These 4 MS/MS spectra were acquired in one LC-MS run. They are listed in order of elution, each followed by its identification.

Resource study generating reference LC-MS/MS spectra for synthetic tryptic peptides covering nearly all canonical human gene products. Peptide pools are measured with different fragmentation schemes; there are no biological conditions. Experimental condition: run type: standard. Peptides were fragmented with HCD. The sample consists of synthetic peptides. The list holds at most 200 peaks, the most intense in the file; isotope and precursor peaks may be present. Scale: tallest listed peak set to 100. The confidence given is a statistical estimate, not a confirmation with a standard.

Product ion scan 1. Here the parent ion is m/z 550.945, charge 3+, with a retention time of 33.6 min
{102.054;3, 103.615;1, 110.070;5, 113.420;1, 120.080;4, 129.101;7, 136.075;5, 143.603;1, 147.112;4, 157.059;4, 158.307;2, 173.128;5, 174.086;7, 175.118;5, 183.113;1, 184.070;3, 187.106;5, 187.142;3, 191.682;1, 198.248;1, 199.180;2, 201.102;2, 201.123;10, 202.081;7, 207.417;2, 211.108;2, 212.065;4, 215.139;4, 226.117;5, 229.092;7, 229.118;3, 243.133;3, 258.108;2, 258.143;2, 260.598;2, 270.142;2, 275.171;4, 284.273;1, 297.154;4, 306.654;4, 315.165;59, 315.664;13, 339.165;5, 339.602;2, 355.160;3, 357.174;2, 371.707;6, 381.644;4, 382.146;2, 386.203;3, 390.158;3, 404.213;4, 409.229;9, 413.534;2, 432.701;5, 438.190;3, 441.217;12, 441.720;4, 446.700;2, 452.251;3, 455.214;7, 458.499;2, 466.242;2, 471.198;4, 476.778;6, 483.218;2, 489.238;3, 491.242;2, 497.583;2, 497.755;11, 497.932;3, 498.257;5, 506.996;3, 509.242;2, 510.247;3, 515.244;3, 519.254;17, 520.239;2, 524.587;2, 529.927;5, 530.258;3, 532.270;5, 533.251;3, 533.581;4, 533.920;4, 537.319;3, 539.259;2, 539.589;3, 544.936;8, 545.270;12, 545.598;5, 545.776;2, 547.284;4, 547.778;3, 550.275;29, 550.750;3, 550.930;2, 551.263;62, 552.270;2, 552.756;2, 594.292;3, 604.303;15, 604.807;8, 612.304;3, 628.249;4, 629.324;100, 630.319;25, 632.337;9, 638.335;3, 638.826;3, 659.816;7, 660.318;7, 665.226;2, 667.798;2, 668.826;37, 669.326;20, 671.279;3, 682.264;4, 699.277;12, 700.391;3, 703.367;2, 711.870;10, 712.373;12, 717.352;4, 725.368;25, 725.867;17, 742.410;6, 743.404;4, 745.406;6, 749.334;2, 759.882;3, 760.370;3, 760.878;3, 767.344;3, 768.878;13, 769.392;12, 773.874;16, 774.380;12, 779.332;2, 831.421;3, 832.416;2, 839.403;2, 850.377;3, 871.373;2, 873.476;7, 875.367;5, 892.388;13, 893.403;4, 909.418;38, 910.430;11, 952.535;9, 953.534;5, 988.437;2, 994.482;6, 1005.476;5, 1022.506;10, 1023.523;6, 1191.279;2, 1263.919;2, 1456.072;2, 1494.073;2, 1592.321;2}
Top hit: NSLENVYMYKPHR (prob. 0.90)
Modified residues: none
Calculated mass: 1649.7984 Da
Matched intensity: 30%
Precursor neutral mass: 1649.813 Da
Ions assigned: [(175.118, "y(1)"), (409.229, "y(3)"), (537.319, "y(4)"), (700.391, "y(5)"), (831.421, "y(6)"), (994.482, "y(7)"), (497.755, "y(7)^2+"), (547.284, "y(8)^2+"), (604.303, "y(9)^2+"), (668.826, "y(10)^2+"), (725.368, "y(11)^2+"), (768.878, "y(12)^2+"), (202.081, "b(2)"), (315.165, "b(3)"), (489.238, "y(7)-NH3^2+"), (659.816, "y(10)-H2O^2+"), (660.318, "y(10)-NH3^2+"), (759.882, "y(12)-H2O^2+"), (760.370, "y(12)-NH3^2+"), (184.070, "b(2)-H2O"), (297.154, "b(3)-H2O"), (174.086, "a(2)"), (544.936, "prec-H2O^3+"), (545.270, "prec-NH3^3+"), (339.165, "int LEN-H2O"), (357.174, "int LEN"), (102.054, "immonium E"), (110.070, "immonium H"), (136.075, "immonium Y"), (498.257, "y(7)^2+ isotope"), (604.807, "y(9)^2+ isotope"), (669.326, "y(10)^2+ isotope"), (725.867, "y(11)^2+ isotope"), (760.878, "y(12)-NH3^2+ isotope")]
Likely co-fragmented peptide: NNFDHAPLLPQEQK/3 at m/z 550.94, with y(1) 147.112, b(2) 229.092, y(2) 275.171, y(3) 404.213, y(4) 532.270, b(5) 628.249, y(5) 629.324, b(6) 699.277, y(6) 742.410, b(8) 909.418, b(9) 1022.506

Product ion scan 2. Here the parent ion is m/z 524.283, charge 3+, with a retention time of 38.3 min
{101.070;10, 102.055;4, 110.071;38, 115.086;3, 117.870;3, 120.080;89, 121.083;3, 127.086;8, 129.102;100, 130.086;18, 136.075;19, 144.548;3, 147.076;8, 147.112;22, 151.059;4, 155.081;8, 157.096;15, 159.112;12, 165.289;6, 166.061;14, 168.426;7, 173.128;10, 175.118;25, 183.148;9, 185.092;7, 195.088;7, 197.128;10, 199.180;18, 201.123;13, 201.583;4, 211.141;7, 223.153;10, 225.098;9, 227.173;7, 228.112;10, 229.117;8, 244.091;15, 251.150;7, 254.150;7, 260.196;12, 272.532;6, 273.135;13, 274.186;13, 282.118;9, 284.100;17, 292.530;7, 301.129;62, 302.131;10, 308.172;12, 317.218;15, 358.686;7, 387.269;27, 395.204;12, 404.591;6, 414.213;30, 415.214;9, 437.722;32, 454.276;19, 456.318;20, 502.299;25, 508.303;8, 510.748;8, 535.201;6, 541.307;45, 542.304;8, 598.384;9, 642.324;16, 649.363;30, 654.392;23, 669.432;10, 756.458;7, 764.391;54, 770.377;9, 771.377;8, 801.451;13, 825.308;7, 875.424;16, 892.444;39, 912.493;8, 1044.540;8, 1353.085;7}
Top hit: YHIIDQFLSHGIK (prob. 0.99)
Modified residues: none
Calculated mass: 1569.8304 Da
Matched intensity: 49%
Precursor neutral mass: 1569.827 Da
Ions assigned: [(147.112, "y(1)"), (260.196, "y(2)"), (317.218, "y(3)"), (159.112, "y(3)^2+"), (454.276, "y(4)"), (541.307, "y(5)"), (654.392, "y(6)"), (1044.540, "y(9)"), (301.129, "b(2)"), (414.213, "b(3)"), (642.324, "b(5)"), (770.377, "b(6)"), (129.102, "y(1)-H2O"), (130.086, "y(1)-NH3"), (912.493, "y(8)-NH3"), (273.135, "a(2)"), (282.118, "int SHG"), (308.172, "int HGI"), (395.204, "int LSHG"), (101.070, "immonium Q"), (110.071, "immonium H"), (120.080, "immonium F"), (136.075, "immonium Y"), (121.083, "immonium F isotope"), (302.131, "b(2) isotope"), (415.214, "b(3) isotope"), (771.377, "b(6) isotope")]

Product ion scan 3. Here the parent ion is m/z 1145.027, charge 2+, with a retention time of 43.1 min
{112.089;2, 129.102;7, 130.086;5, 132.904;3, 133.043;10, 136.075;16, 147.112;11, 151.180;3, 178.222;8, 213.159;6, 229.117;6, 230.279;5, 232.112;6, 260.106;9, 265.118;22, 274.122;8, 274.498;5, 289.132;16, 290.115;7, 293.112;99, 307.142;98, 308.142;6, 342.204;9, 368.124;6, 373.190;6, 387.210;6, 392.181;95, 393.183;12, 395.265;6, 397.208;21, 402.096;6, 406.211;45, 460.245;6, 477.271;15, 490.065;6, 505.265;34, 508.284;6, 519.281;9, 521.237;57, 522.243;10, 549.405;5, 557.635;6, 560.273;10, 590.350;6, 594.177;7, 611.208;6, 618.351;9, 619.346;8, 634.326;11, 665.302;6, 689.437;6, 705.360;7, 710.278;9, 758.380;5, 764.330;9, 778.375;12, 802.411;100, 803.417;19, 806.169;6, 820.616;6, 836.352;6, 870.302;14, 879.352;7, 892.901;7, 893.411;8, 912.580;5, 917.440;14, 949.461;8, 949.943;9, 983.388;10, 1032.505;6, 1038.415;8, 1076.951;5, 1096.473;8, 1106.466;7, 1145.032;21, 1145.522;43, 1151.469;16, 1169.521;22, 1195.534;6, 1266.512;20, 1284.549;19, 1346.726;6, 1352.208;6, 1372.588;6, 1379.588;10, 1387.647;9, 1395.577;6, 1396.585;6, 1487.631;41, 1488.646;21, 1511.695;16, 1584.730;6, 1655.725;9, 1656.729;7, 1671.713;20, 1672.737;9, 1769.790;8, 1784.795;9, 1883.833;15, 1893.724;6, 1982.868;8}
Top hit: YEVLLC[Carbamidomethyl]VQDHDDPAIDVC[Carbamidomethyl]K (prob. 0.99)
Modified residues: carbamidomethylation on C6 and carbamidomethylation on C18
Calculated mass: 2288.0453 Da
Matched intensity: 71%
Precursor neutral mass: 2288.039 Da
Ions assigned: [(147.112, "y(1)"), (307.142, "y(2)"), (406.211, "y(3)"), (521.237, "y(4)"), (634.326, "y(5)"), (705.360, "y(6)"), (802.411, "y(7)"), (917.440, "y(8)"), (1169.521, "y(10)"), (1284.549, "y(11)"), (1511.695, "y(13)"), (1671.713, "y(14)"), (836.352, "y(14)^2+"), (1784.795, "y(15)"), (892.901, "y(15)^2+"), (293.112, "b(2)"), (392.181, "b(3)"), (505.265, "b(4)"), (618.351, "b(5)"), (778.375, "b(6)"), (1487.631, "b(12)"), (1655.725, "b(14)"), (1883.833, "b(16)"), (129.102, "y(1)-H2O"), (130.086, "y(1)-NH3"), (289.132, "y(2)-H2O"), (290.115, "y(2)-NH3"), (1395.577, "y(12)-NH3"), (265.118, "a(2)"), (477.271, "a(4)"), (590.350, "a(5)"), (1145.032, "prec^2+"), (213.159, "int VL"), (229.117, "int EV"), (232.112, "int C[Carbamidomethyl]V-CO"), (260.106, "int C[Carbamidomethyl]V"), (274.122, "int LC[Carbamidomethyl]"), (342.204, "int EVL"), (373.190, "int LC[Carbamidomethyl]V"), (397.208, "int DPAI"), (133.043, "immonium C(cam)"), (136.075, "immonium Y"), (308.142, "y(2) isotope"), (393.183, "b(3) isotope"), (522.243, "y(4) isotope"), (803.417, "y(7) isotope"), (1396.585, "y(12)-NH3 isotope"), (1488.646, "b(12) isotope"), (1656.729, "b(14) isotope")]

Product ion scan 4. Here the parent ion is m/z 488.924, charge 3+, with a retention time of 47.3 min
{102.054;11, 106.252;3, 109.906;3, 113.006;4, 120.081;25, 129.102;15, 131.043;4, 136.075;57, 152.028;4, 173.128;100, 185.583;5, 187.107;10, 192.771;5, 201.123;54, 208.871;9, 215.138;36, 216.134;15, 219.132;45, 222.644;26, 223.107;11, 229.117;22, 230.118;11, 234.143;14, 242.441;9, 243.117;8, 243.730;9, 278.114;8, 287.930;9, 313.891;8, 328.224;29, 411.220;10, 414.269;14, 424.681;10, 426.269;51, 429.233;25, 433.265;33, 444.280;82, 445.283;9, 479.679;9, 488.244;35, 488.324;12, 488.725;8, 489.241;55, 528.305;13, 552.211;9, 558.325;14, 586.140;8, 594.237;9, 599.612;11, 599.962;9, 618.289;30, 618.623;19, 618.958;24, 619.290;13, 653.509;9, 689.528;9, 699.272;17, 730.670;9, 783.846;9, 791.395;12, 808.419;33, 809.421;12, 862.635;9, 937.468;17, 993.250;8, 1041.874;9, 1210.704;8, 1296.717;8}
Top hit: SLLDVESYNPLSK (prob. 0.99)
Modified residues: none
Calculated mass: 1463.7508 Da
Matched intensity: 48%
Precursor neutral mass: 1463.750 Da
Ions assigned: [(234.143, "y(2)"), (444.280, "y(4)"), (222.644, "y(4)^2+"), (558.325, "y(5)"), (808.419, "y(7)"), (937.468, "y(8)"), (201.123, "b(2)"), (429.233, "b(4)"), (528.305, "b(5)"), (129.102, "y(1)-H2O"), (216.134, "y(2)-H2O"), (426.269, "y(4)-H2O"), (791.395, "y(7)-NH3"), (411.220, "b(4)-H2O"), (173.128, "a(2)"), (229.117, "int LD"), (278.114, "int YN"), (102.054, "immonium E"), (136.075, "immonium Y"), (445.283, "y(4) isotope"), (809.421, "y(7) isotope")]